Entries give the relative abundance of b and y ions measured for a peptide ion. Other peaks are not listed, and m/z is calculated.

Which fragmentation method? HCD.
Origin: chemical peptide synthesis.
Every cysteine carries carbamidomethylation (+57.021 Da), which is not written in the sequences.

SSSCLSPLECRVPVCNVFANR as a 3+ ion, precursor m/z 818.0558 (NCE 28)
175.071; I=9 = b2
175.119; I=3 = y1
262.103; I=1 = b3
289.162; I=1 = y2
360.199; I=2 = y3
422.134; I=11 = b4
440.708; I=1 = y7(2+)
507.267; I=2 = y4
535.218; I=8 = b5
538.769; I=6 = y9(2+)
588.303; I=1 = y10(2+)
606.336; I=1 = y5
622.250; I=6 = b6
639.284; I=1 = b11(2+)
666.354; I=2 = y11(2+)
688.818; I=1 = b12(2+)
719.303; I=1 = b7
720.379; I=2 = y6
737.345; I=1 = b13(2+)
746.369; I=14 = y12(2+)
786.879; I=1 = b14(2+)
810.890; I=7 = y13(2+)
832.387; I=1 = b8
867.432; I=4 = y14(2+)
880.409; I=4 = y7
915.959; I=100 = y15(2+)
959.475; I=79 = y16(2+)
979.478; I=1 = y8
1016.017; I=24 = y17(2+)
1076.531; I=7 = y9
1096.032; I=7 = y18(2+)
1139.548; I=6 = y19(2+)
1175.599; I=1 = y10
1376.630; I=1 = b12

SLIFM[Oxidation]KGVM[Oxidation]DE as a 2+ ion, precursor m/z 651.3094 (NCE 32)
148.060; I=8 = y1
201.123; I=100 = b2
263.087; I=19 = y2
314.207; I=21 = b3
410.123; I=17 = y3
421.175; I=4 = y7(2+)
461.276; I=3 = b4
494.709; I=12 = y8(2+)
509.191; I=2 = y4
551.251; I=3 = y9(2+)
566.213; I=3 = y5
608.311; I=2 = b5
694.308; I=34 = y6
736.406; I=1 = b6
793.428; I=4 = b7
841.343; I=40 = y7
892.496; I=6 = b8
988.411; I=57 = y8
1039.531; I=2 = b9
1101.495; I=19 = y9
1154.558; I=1 = b10

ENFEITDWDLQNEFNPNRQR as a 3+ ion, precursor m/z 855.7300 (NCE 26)
175.119; I=1 = y1
244.093; I=11 = b2
335.691; I=1 = y5(2+)
391.161; I=5 = b3
392.712; I=1 = y6(2+)
466.246; I=1 = y7(2+)
520.204; I=6 = b4
587.789; I=1 = y9(2+)
633.288; I=3 = b5
651.819; I=3 = y10(2+)
708.361; I=9 = y11(2+)
765.874; I=9 = y12(2+)
849.362; I=1 = b7
858.914; I=21 = y13(2+)
916.427; I=25 = y14(2+)
931.486; I=1 = y7
966.951; I=100 = y15(2+)
1023.493; I=45 = y16(2+)
1088.014; I=26 = y17(2+)
1161.549; I=18 = y18(2+)
1218.570; I=1 = y19(2+)